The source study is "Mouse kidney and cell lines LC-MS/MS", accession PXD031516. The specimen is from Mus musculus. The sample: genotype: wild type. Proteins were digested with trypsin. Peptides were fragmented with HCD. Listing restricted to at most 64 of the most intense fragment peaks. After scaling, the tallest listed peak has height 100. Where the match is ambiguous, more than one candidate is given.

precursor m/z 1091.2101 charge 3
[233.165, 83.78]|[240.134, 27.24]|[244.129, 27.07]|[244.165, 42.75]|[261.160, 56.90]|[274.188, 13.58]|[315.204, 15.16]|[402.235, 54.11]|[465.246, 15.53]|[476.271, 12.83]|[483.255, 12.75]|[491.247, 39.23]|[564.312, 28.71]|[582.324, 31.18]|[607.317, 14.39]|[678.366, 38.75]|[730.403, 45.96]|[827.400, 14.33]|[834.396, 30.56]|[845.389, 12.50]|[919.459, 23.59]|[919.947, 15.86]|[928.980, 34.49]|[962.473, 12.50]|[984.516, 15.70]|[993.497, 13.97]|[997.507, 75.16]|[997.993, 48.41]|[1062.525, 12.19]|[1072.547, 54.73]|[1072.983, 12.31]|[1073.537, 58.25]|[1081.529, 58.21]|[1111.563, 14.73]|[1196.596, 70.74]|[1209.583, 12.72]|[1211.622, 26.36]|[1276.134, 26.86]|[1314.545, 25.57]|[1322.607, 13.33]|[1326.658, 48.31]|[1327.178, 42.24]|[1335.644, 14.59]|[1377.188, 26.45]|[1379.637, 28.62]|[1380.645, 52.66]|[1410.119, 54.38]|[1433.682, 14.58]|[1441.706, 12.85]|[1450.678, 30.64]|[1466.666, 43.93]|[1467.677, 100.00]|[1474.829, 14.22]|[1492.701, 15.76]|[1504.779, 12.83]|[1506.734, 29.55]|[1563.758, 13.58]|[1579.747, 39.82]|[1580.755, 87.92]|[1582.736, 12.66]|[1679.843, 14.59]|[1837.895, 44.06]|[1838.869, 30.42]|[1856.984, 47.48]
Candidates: {"FLEETTESLVEHPIHAELPHKEVDQSEK": 0.90}
PTMs: none | Cleavages seen: 13 of 27 | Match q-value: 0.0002 | Taxon: Mus musculus | Measured neutral mass: 3270.608 Da
Identified fragments: a2 = 233.165, y17 2+ = 997.507, y10 = 1196.596, y9-H2O = 1081.529, b2 = 261.160, y23 2+ = 1326.658, y16 = 1856.984, y4 = 491.247, y16 2+ = 928.980, y7 = 834.396, y22 2+ = 1276.134, y24 2+ = 1377.188, y21 2+ = 1211.622, y13-NH3 = 1492.701, y19 2+ = 1111.563, y25 2+ = 1441.706, y8 = 962.473